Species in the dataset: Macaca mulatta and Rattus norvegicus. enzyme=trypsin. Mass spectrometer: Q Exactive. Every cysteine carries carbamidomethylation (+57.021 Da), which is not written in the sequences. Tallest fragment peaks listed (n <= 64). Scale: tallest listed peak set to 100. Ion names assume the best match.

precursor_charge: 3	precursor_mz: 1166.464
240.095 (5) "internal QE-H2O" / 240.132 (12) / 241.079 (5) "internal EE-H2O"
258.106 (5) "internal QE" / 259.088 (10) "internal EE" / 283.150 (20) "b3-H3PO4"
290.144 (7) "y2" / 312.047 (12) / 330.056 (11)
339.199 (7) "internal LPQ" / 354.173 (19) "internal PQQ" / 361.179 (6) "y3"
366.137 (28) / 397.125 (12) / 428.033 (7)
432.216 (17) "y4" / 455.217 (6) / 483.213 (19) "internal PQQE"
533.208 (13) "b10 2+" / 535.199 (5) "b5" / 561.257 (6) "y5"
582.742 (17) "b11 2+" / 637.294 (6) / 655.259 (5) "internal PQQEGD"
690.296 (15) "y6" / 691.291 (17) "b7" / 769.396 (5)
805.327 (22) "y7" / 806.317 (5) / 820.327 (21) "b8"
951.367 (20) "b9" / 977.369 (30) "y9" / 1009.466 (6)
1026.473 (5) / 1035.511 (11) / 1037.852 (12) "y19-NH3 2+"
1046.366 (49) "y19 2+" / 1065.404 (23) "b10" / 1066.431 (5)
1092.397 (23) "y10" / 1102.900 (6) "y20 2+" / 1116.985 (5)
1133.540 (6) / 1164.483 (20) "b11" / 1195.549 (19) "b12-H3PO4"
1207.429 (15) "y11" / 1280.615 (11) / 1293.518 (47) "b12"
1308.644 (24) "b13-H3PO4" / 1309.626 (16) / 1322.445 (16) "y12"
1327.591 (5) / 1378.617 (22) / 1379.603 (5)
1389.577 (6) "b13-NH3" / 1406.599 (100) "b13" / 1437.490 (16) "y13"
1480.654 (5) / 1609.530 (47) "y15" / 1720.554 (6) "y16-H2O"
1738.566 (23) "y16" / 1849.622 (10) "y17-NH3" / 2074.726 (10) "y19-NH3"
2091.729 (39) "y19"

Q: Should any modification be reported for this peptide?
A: Yes, as follows: phosphorylation on S3.

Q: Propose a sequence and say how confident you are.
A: RGS(+79.97)PGGVEMNVELPQQEGDDDDDGDDEEAADR
Estimated confidence: strong, 90%
Alternative assignments: none

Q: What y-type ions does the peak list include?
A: y2, y3, y4, y5, y6, y7, y9, y10, y11, y12, y13, y15, y16, y19 and y20.

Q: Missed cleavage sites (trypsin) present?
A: The count is 1, after R1.

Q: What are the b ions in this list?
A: b5, b7, b8, b9, b10, b11, b12 and b13.

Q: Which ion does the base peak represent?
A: At m/z 1406.599 the ion is b13, which denotes the first 13 residues (RGSPGGVEMNVEL), charge 1+.